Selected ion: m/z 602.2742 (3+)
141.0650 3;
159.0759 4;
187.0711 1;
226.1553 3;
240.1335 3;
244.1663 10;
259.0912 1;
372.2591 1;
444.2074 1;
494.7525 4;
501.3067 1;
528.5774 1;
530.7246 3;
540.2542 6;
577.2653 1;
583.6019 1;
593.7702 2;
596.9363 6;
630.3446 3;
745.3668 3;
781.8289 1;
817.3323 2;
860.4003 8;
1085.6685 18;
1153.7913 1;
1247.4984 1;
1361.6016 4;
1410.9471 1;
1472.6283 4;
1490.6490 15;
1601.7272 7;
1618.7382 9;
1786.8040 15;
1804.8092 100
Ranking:
1) GEKEEEDKDDEEKPK, probability 99%
PTMs: none
Elemental formula: C73H117N19O34
Calculated monoisotopic mass: 1803.8010 Da
Precursor error: -0.1 ppm
Backbone bonds with an ion: 10 of 14
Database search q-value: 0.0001
Neutral mass: 1803.801 Da
Order not fixed by the main ion series: G1-E2, E5-D7, P14-K15
Annotation: 159.0759: a2; 187.0711: b2; 226.1553: y2-H2O; 244.1663: y2; 372.2591: y3; 444.2074: b4; 494.7525: y8++; 501.3067: y4; 530.7246: b9++; 540.2542: y13+++; 630.3446: y5; 745.3668: y6; 817.3323: b7; 860.4003: y7; 1361.6016: y11; 1472.6283: y12-H2O; 1490.6490: y12; 1601.7272: y13-NH3; 1618.7382: y13; 1804.8092: parent

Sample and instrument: This sample is of Homo sapiens origin. HCT116 cells, doxorubicin 1 µM and biotin 50 µM for 24 h, RIPA lysis, streptavidin bead enrichment of biotinylated proteins, on-bead trypsin digestion, label-free LC-MS/MS on Q Exactive (HCD). Sample details: strain: HCT116; material: cells; treatment: doxorubicin and biotin; dose: doxorubicin 1 µM; biotin 50 µM; time: 24 h; medium: McCoy's 5A with dialyzed FBS; extract: streptavidin enrichment of biotinylated proteins. Cleaved with trypsin. The instrument used was Q Exactive. Fragment m/z values are singly charged equivalents where a charge could be assigned, and as recorded otherwise.